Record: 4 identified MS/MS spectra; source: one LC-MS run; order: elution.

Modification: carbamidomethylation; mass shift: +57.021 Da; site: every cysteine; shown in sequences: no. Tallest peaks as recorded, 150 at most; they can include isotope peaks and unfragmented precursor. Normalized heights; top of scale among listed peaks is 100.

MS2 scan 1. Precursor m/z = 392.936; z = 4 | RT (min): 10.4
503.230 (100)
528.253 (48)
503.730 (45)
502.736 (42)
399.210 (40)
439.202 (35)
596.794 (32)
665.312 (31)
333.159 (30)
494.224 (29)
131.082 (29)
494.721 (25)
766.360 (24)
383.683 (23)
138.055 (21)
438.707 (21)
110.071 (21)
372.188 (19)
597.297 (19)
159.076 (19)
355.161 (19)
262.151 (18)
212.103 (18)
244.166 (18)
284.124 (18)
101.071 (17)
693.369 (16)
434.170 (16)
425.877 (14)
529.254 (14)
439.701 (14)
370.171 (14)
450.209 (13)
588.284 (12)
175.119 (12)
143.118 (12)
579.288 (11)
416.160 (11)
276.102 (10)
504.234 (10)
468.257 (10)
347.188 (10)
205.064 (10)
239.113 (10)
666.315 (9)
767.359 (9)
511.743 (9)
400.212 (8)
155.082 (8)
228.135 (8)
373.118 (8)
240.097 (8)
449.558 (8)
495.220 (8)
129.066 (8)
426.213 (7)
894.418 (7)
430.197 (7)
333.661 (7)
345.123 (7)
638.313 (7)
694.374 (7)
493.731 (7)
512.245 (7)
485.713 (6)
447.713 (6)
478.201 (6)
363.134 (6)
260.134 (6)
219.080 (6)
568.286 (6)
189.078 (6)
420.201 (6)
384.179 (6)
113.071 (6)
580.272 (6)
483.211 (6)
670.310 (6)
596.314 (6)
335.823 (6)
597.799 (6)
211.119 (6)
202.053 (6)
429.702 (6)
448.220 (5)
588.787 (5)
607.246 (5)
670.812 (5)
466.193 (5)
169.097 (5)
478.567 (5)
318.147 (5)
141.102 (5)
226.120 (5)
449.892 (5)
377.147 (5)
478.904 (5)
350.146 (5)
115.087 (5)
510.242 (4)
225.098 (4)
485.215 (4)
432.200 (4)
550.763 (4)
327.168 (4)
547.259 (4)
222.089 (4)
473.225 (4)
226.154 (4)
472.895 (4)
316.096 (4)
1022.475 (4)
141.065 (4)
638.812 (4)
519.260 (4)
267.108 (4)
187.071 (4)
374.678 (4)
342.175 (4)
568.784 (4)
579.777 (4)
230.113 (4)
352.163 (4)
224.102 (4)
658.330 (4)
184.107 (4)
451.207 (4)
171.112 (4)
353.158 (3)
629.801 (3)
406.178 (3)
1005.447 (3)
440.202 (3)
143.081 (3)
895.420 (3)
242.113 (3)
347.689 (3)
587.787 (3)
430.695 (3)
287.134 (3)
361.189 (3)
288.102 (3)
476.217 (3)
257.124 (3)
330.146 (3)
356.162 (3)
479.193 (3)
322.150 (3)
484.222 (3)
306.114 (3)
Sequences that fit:
  ASAM[+15.9949]GLQQTHEHSR, 0.99
Elemental formula: C62H101N23O23S; Theoretical neutral mass: 1567.7161 Da; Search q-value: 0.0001
Matched peaks: 503.230 (y8-NH3++) | 528.253 (y4) | 503.730 (y8-NH3++ iso1) | 502.736 (y8-H2O++) | 399.210 (y3) | 439.202 (y7-NH3++) | 596.794 (y10++) | 665.312 (y5) | 333.159 (y5++) | 131.082 (a2) | 766.360 (y6) | 383.683 (y6++) | 438.707 (y7-H2O++) | 110.071 (Imm-H) | 597.297 (y10++ iso1) | 159.076 (b2) | 262.151 (y2) | 212.103 (b3-H2O) | 101.071 (Imm-Q) | 434.170 (b5) | 529.254 (y4 iso1) | 439.701 (y7-NH3++ iso1) | 370.171 (b5-CH4SO) | 588.284 (y10-NH3++) | 175.119 (y1) | 143.118 (int(GL-CO)) | 416.160 (b5-H2O) | 276.102 (int(AM[+15.9949]G)) | 504.234 (y8-NH3++ iso2) | 205.064 (int(M[+15.9949]G)) | 239.113 (int(TH)) | 666.315 (y5 iso1) | 767.359 (y6 iso1) | 511.743 (y8++) | 400.212 (y3 iso1) | 894.418 (y7) | 333.661 (y5++ iso1) | 638.313 (y11-CH4SO++) | 512.245 (y8++ iso1) | 447.713 (y7++) | 363.134 (int(SAM[+15.9949]G)) | 219.080 (int(AM[+15.9949])) | 568.286 (y9++) | 384.179 (y6++ iso1) | 670.310 (y11++) | 597.799 (y10++ iso2) | 211.119 (int(TH-CO)) | 448.220 (y7++ iso1) | 588.787 (y10-NH3++ iso1) | 670.812 (y11++ iso1) | 318.147 (int(M[+15.9949]GL)) | 377.147 (b4) | 510.242 (y4-H2O) | 225.098 (int(HS)) | 547.259 (b6) | 1022.475 (y8) | 141.065 (b2-H2O) | 638.812 (y11-CH4SO++ iso1) | 519.260 (a6) | 267.108 (int(HE)) | 374.678 (y6-H2O++) | 568.784 (y9++ iso1) | 230.113 (b3) | 171.112 (int(GL)) | 406.178 (a5) | 1005.447 (y8-NH3) | 440.202 (y7-NH3++ iso2) | 895.420 (y7 iso1) | 587.787 (y10-H2O++) | 288.102 (int(SAM[+15.9949]-H2O)) | 257.124 (int(QQ)) | 306.114 (int(SAM[+15.9949]))

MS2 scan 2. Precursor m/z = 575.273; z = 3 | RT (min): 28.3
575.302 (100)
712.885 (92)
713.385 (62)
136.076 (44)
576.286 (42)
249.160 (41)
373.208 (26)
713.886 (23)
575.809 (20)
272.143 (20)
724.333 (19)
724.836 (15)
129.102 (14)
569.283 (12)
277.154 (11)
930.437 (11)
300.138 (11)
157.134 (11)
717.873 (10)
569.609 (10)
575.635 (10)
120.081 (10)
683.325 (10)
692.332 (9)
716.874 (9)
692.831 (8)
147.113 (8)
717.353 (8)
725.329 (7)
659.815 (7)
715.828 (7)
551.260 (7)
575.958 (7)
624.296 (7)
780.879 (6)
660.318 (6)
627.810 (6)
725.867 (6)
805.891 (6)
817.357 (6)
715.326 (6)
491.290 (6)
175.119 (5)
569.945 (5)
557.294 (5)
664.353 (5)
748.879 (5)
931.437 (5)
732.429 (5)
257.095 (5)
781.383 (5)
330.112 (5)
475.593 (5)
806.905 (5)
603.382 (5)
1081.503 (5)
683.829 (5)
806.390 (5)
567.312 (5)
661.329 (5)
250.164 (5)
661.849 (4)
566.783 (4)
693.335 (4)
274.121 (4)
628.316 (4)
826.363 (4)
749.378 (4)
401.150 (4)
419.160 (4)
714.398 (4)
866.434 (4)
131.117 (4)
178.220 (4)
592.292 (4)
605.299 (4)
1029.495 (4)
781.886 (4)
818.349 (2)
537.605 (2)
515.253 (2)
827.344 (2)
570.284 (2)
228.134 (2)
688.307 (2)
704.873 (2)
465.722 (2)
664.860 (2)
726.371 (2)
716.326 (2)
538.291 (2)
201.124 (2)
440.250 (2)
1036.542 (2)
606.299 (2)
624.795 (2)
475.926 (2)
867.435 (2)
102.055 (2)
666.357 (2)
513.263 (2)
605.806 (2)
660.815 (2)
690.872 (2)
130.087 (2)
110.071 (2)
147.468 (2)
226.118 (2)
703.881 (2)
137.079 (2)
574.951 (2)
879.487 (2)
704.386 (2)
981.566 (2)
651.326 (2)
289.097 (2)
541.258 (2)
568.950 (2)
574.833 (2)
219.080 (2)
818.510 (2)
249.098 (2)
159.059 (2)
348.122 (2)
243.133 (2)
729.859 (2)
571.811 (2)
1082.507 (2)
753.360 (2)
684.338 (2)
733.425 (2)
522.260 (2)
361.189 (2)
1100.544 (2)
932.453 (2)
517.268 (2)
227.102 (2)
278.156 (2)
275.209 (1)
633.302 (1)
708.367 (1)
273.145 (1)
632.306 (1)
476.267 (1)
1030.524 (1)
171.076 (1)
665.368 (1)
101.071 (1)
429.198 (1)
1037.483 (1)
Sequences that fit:
  YLEAM[+15.9949]AVIEHM[+15.9949]QEK, 0.99
Elemental formula: C74H118N18O25S2; Theoretical neutral mass: 1722.7957 Da; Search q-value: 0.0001
Matched peaks: 136.076 (Imm-Y) | 249.160 (a2) | 724.333 (y12++) | 724.836 (y12++ iso1) | 129.102 (y1-H2O) | 569.283 (precursor-H2O+++) | 277.154 (b2) | 930.437 (y7) | 569.609 (precursor-NH3+++) | 692.332 (y12-CH4SO++) | 692.831 (y12-CH4SO++ iso1) | 147.113 (y1) | 725.329 (y12++ iso2) | 659.815 (y11++) | 715.828 (b12-H2O++) | 551.260 (y4) | 624.296 (y10++) | 780.879 (y13++) | 660.318 (y11++ iso1) | 627.810 (y11-CH4SO++) | 817.357 (y6) | 715.326 (y12-H2O++) | 569.945 (precursor-NH3+++ iso1) | 748.879 (y13-CH4SO++) | 931.437 (y7 iso1) | 781.383 (y13++ iso1) | 330.112 (int(EAM[+15.9949]-H2O)) | 250.164 (a2 iso1) | 693.335 (y12-CH4SO++ iso2) | 628.316 (y11-CH4SO++ iso1) | 749.378 (y13-CH4SO++ iso1) | 419.160 (int(EAM[+15.9949]A)) | 866.434 (y7-CH4SO) | 592.292 (y10-CH4SO++) | 1029.495 (y8) | 781.886 (y13++ iso2) | 818.349 (y6 iso1) | 515.253 (y8++) | 570.284 (precursor-NH3+++ iso2) | 688.307 (y5) | 465.722 (y7++) | 716.326 (b12-H2O++ iso1) | 1036.542 (y9-CH4SO) | 624.795 (y10++ iso1) | 867.435 (y7-CH4SO iso1) | 102.055 (Imm-E) | 660.815 (y11++ iso2) | 130.087 (y1-NH3) | 110.071 (Imm-H) | 137.079 (Imm-Y iso1) | 348.122 (int(EAM[+15.9949])) | 753.360 (y6-CH4SO) | 1100.544 (y9) | 932.453 (y7 iso2) | 278.156 (b2 iso1) | 101.071 (Imm-Q)

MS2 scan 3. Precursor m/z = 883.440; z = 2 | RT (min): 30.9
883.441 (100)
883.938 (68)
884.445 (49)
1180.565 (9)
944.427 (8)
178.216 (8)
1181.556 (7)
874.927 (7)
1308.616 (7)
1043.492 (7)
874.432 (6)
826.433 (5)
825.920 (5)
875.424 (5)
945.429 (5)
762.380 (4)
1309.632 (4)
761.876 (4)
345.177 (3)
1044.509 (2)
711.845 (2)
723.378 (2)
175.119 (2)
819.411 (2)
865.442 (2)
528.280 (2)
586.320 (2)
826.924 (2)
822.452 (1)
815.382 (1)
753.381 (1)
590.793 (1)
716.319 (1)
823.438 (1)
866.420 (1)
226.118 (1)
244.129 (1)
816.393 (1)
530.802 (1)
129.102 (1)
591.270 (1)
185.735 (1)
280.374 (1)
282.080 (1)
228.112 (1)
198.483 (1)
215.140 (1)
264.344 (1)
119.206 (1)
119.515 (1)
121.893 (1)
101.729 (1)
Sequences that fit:
  DKTIQHVEVFCYAR, 0.99
Elemental formula: C78H120N22O23S; Theoretical neutral mass: 1764.8617 Da; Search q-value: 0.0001
Matched peaks: 883.441 (precursor++) | 883.938 (precursor++ iso1) | 884.445 (precursor++ iso2) | 1180.565 (y9) | 944.427 (y7) | 1181.556 (y9 iso1) | 874.927 (precursor-NH3++) | 1308.616 (y10) | 1043.492 (y8) | 874.432 (precursor-H2O++) | 826.433 (y13++ iso1) | 825.920 (y13++) | 875.424 (precursor-NH3++ iso1) | 945.429 (y7 iso1) | 762.380 (y12++ iso1) | 1309.632 (y10 iso1) | 761.876 (y12++) | 345.177 (b3) | 1044.509 (y8 iso1) | 723.378 (b6) | 175.119 (y1) | 586.320 (b5) | 826.924 (y13++ iso2) | 822.452 (b7) | 815.382 (y6) | 716.319 (y5) | 226.118 (b2-H2O) | 244.129 (b2) | 816.393 (y6 iso1) | 215.140 (int(TI))

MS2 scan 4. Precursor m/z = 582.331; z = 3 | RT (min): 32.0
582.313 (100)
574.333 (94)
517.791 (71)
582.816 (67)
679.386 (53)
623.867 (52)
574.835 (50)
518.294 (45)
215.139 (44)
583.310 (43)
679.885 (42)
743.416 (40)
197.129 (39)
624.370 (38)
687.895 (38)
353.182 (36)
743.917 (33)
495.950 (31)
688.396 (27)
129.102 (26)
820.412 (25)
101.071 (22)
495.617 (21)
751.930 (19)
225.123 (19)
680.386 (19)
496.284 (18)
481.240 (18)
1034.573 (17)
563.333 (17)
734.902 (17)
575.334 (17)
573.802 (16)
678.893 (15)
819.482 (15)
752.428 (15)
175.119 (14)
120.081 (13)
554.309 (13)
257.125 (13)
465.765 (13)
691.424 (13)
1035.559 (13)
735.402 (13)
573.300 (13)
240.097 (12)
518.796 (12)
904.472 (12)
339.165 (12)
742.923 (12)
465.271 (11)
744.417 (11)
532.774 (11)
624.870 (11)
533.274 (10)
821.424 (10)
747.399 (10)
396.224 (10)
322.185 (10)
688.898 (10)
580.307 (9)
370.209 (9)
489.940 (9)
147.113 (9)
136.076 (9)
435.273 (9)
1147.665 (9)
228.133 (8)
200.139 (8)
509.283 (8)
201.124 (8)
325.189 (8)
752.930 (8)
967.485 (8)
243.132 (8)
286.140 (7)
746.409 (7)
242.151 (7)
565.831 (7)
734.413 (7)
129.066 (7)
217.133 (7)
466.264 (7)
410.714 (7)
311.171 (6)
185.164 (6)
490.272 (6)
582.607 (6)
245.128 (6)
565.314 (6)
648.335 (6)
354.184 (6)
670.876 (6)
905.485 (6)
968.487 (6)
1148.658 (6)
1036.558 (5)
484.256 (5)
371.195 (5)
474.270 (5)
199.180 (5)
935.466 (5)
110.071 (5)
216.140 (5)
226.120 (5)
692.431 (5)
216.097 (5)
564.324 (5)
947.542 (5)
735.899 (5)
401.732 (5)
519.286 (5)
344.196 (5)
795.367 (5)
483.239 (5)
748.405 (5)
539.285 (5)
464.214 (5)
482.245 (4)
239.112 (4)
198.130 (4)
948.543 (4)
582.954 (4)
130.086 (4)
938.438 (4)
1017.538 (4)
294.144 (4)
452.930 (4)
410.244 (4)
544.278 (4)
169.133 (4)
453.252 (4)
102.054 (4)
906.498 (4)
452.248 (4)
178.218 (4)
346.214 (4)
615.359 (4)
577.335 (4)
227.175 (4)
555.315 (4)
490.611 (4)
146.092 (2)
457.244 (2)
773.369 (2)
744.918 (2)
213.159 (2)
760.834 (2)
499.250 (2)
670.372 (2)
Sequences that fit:
  ELQQVISQQKQIFR, 0.99
Elemental formula: C77H129N23O23; Theoretical neutral mass: 1743.9632 Da; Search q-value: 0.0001
Matched peaks: 574.333 (y9++) | 517.791 (y8++) | 679.386 (y11-NH3++) | 623.867 (y10++) | 574.835 (y9++ iso1) | 518.294 (y8++ iso1) | 215.139 (a2) | 679.885 (y11-NH3++ iso1) | 743.416 (y12-NH3++) | 624.370 (y10++ iso1) | 687.895 (y11++) | 353.182 (b3-H2O) | 743.917 (y12-NH3++ iso1) | 688.396 (y11++ iso1) | 101.071 (Imm-Q) | 751.930 (y12++) | 225.123 (b2-H2O) | 680.386 (y11-NH3++ iso2) | 481.240 (b4-H2O) | 1034.573 (y8) | 563.333 (y4) | 575.334 (y9++ iso2) | 678.893 (y11-H2O++) | 819.482 (y6) | 752.428 (y12++ iso1) | 175.119 (y1) | 120.081 (Imm-F) | 257.125 (int(QQ)) | 465.765 (y7-NH3++) | 691.424 (y5) | 518.796 (y8++ iso2) | 742.923 (y12-H2O++) | 744.417 (y12-NH3++ iso2) | 624.870 (y10++ iso2) | 322.185 (y2) | 688.898 (y11++ iso2) | 580.307 (b5-H2O) | 370.209 (int(LQQ)) | 435.273 (y3) | 1147.665 (y9) | 228.133 (int(QV)) | 200.139 (int(QV-CO)) | 509.283 (y8-NH3++) | 201.124 (int(IS)) | 752.930 (y12++ iso2) | 243.132 (b2) | 242.151 (int(LQ)) | 565.831 (y9-NH3++) | 466.264 (y7-NH3++ iso1) | 185.164 (int(VI-CO)) | 354.184 (b3-H2O iso1) | 1148.658 (y9 iso1) | 371.195 (b3) | 474.270 (y7++) | 216.140 (a2 iso1) | 692.431 (y5 iso1) | 216.097 (int(SQ)) | 947.542 (y7) | 401.732 (y6-NH3++) | 482.245 (b4-H2O iso1) | 948.543 (y7 iso1) | 1017.538 (y8-NH3) | 410.244 (y6++) | 102.054 (a1) | 346.214 (y5++) | 615.359 (y10-NH3++) | 457.244 (int(ISQQ)) | 744.918 (y12-NH3++ iso3) | 213.159 (int(VI)) | 499.250 (b4)

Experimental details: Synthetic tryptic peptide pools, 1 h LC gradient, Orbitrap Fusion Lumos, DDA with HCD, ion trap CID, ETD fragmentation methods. Experimental condition: run type: standard; material: synthetic tryptic peptide pool. Fragmentation method: HCD. Sample: chemically synthesised peptides.